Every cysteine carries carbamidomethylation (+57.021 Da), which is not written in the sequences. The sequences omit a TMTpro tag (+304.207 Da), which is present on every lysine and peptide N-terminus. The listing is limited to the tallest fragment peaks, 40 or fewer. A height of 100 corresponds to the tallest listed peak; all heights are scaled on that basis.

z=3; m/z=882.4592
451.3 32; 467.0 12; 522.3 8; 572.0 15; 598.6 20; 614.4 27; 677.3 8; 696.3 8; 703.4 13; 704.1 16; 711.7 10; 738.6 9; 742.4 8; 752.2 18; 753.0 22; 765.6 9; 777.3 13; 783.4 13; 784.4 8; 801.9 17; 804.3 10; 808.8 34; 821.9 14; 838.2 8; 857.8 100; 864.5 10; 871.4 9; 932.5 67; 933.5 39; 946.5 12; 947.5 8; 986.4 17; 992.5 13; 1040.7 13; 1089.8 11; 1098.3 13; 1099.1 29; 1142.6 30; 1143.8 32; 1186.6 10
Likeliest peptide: YAHQQPPS[+79.9663]PLPVYSSSAK - 0.99
Modified residues: phosphorylation on S8 | Molecular formula: C105[13C]14H184N25[15N]4O36P | Calculated mass: 2644.3547 Da | Precursor error: +0.4 ppm | Bond coverage: 10 of 17 | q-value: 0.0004 | Protein's organism: Mus musculus | Observed mass: 2644.356 Da
Explained peaks: 451.3 = y1 | 467.0 = b5^2 | 522.3 = y2 | 572.0 = y8^2 | 598.6 = b8-H3PO4^2 | 677.3 = y10^2 | 696.3 = y4 or b9^2 | 703.4 = b10-H3PO4^2 or y16^3 | 783.4 = y5 | 784.4 = y5 isotope | 804.3 = b4 | 808.8 = y12^2 | 857.8 = y13^2 | 932.5 = b5 | 933.5 = b5 isotope | 946.5 = y6 | 947.5 = y6 isotope | 1040.7 = y17-H3PO4^2 | 1089.8 = y17^2 | 1098.3 = b17^2 | 1142.6 = y8

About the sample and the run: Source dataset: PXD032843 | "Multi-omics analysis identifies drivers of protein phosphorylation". Organism of origin: Mus musculus. Sample details: strain: Collaborative Cross strains (mixed in multiplex); material: kidney; treatment: fasted 6 hours; extract: Fe-NTA phosphopeptide enrichment; multiplexed samples: male and female mice of 58 Collaborative Cross strains plus pooled reference. Cleaved with trypsin. Note that fragmentation was by CID. Fragment tolerance: 0.5 m/z.